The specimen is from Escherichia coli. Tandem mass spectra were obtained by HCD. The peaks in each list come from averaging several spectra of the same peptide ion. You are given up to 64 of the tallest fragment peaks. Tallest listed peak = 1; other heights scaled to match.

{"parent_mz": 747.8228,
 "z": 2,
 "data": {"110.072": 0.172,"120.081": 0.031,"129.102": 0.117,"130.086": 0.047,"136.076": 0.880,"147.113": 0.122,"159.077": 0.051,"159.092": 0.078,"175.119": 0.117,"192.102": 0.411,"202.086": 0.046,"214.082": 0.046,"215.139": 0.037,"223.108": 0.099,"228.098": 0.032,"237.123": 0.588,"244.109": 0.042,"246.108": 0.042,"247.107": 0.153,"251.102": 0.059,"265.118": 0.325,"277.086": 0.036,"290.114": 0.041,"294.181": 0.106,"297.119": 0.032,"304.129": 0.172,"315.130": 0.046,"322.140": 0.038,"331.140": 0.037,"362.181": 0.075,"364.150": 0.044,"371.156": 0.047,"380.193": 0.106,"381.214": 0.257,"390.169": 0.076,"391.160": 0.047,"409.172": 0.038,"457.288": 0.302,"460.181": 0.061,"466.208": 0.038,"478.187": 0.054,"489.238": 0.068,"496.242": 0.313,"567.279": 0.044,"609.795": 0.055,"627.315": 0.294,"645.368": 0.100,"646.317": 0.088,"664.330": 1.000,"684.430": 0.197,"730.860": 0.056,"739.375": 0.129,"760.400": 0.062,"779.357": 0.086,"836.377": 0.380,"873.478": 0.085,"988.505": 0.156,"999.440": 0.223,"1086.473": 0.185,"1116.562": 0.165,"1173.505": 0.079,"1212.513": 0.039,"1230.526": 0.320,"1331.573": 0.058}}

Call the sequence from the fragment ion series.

From precursor m/z 747.8228 and charge 2+, the neutral mass comes to 1493.631 Da.

y series, read from the C-terminus, beginning at water plus a proton (19.018):
y1 147.113: +128.095 = K
y2 294.181: +147.068 = F
y3 381.214: +87.033 = S
y4 496.242: +115.028 = a mass that would fit D
y5 567.279: +71.037 = A
y6 664.330: +97.051 = P
y7 779.357: +115.027 = D
y8 836.377: +57.020 = G
y10 1086.473: +250.096 = a gap that fits C + F, or S + Y (order open)
y11 1173.505: +87.032 = S
y12 1230.526: +57.021 = G
y13 1331.573: +101.047 = T
What remains between the final y ion and the whole peptide (MH+)? 163.07 = Y

b ladder as read from the N-terminus, with a proton (1.007) as the base:
b2 265.118: +264.111 = a gap that fits T + Y (order open)
b3 322.140: +57.022 = G
b4 409.172: +87.032 = S

These steps get as far as YTGS{250.096}GDPA{115.028}SFK, leaving the gaps open.

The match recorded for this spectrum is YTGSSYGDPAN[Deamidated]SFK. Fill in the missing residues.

- SY: calculated 250.095, observed 250.096
- N[Deamidated]: calculated 115.027, observed 115.028
Total: 1493.631 Da calculated, 1493.631 Da from the precursor.

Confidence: 0.99
Peak identities: y6 (664.33) | Imm-Y (136.08) | a2 (237.12) | y8 (836.38) | b2 (265.12) | y12 (1230.53) | y4 (496.24) | y3 (381.21) | y10 (1086.47) | b3-H2O (304.13) | b2-H2O (247.11) | y1 (147.11) | y1-H2O (129.10) | y2 (294.18) | internal SY-CO (223.11) | y6-H2O (646.32) | y7 (779.36) | y11 (1173.51) | internal SY (251.10) | y13 (1331.57) | internal TG (159.08) | internal PAN[Deamidated]S (371.16) | y1-NH3 (130.09) | b4-H2O (391.16) | y5 (567.28) | internal TGS (246.11) | y12-H2O (1212.51) | b3 (322.14) | b4 (409.17) | internal TGS-H2O (228.10) | Imm-F (120.08)